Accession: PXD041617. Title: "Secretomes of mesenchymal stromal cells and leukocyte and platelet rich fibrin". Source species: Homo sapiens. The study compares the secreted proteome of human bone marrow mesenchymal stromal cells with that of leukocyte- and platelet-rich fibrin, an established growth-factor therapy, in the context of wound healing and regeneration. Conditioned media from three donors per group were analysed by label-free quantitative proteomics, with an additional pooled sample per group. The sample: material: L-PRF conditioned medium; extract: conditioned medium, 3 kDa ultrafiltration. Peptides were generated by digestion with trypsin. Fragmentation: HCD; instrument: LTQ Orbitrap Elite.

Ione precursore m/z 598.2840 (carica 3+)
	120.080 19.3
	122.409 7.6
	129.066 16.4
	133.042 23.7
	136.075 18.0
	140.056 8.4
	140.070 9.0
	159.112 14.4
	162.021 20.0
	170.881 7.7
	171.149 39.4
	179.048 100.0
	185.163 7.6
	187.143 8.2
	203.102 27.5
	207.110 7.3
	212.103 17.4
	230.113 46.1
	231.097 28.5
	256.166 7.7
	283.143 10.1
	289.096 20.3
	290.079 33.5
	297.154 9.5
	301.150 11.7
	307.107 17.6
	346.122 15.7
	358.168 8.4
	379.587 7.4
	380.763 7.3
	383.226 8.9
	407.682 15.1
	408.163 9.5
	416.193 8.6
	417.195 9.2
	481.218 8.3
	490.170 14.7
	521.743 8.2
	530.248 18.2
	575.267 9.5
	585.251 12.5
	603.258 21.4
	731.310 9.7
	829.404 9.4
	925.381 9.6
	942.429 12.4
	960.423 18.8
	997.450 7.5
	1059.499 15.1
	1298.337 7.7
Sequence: TEDSGLQTQVIAAATQC[Carbamidomethyl]
Chance of being right: 99%
Close rivals: none
Modifications: carbamidomethylation on C17
Chemical formula: C72H121N21O30S
Precursor mass error: -0.4 ppm
Intensity explained: 57%
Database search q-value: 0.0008
Precursor neutral mass: 1791.830 Da
Order not fixed by the main ion series: T1-E2, S4-G5, T8-Q9, I11-T15
Peak identities: immonium C(cam) (133.042), y1 (179.048), a2 (203.102), int QT-H2O (212.103), int QT (230.113), b2 (231.097), int IAA (256.166), y2-H2O (289.096), y2-NH3 (290.079), int ATQ (301.150), y2 (307.107), b3 (346.122), int QTQ (358.168), b5 (490.170), a6 (575.267), b6-H2O (585.251), b6 (603.258), b7 (731.310), b9 (960.423), b10 (1059.499)